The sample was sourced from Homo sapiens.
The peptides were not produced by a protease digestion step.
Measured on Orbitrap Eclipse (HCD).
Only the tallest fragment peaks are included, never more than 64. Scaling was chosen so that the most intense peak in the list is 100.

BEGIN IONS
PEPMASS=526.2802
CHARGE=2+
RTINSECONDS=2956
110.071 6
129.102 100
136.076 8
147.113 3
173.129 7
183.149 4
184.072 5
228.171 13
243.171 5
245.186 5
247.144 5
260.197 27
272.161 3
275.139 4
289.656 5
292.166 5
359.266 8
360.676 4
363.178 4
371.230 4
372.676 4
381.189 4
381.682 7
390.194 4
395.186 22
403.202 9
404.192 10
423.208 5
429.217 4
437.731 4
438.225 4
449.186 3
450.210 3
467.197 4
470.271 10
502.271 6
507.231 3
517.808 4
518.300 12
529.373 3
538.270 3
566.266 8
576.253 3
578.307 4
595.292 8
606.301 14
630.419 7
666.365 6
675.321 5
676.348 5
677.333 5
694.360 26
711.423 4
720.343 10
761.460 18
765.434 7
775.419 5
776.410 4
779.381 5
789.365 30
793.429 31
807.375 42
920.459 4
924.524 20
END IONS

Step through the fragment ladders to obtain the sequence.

Neutral precursor mass: 1050.546 Da, from m/z 526.2802 at charge 2+.

With a proton (1.007) as the starting point, the b ladder from the N-terminus reads:
b? 363.178: +362.171 = an unresolved gap
b? 450.210: +87.032 = S
b? 507.231: +57.021 = G
b? 606.301: +99.070 = V
b? 720.343: +114.042 = N
b? 807.375: +87.032 = S
b? 920.459: +113.084 = L/I
Gap between the last b ion and the whole peptide (MH+, less water): 113.08 = L/I

So far the sequence reads (362.171 Da)SGVNSLL, with masses in place of the unread parts. L = Leu or Ile.

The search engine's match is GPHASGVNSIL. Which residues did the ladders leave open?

362.171 Da is GPHA, whose residues add up to 362.170.
Peptide mass: 1050.546 Da (calculated).

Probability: 0.99
What each peak is:
- y2+ +IL, 245.186
- b4+, 363.178
- b5+ +S, 450.210
- b6+ +G, 507.231
- b7+ +V, 606.301
- b8+ +N, 720.343
- b8++, 360.676
- b9+ +S, 807.375
- b9++, 404.192
- b10+ +I, 920.459
- b9-H2O+, 789.365
- b9-H2O++, 395.186
- a7+, 578.307
- a9+, 779.381
- imm(H), 110.071
Likely also present: KYMTAVVKL, 2+, precursor 526.81. Ions: y2+ 260.197, b2+ 292.166, y3+ 359.266, b3+ 423.208, y5+ 529.373, b5+ 595.292, y6+ 630.419, b6+ 694.360, y7+ 761.460, b7+ 793.429, y8+ 924.524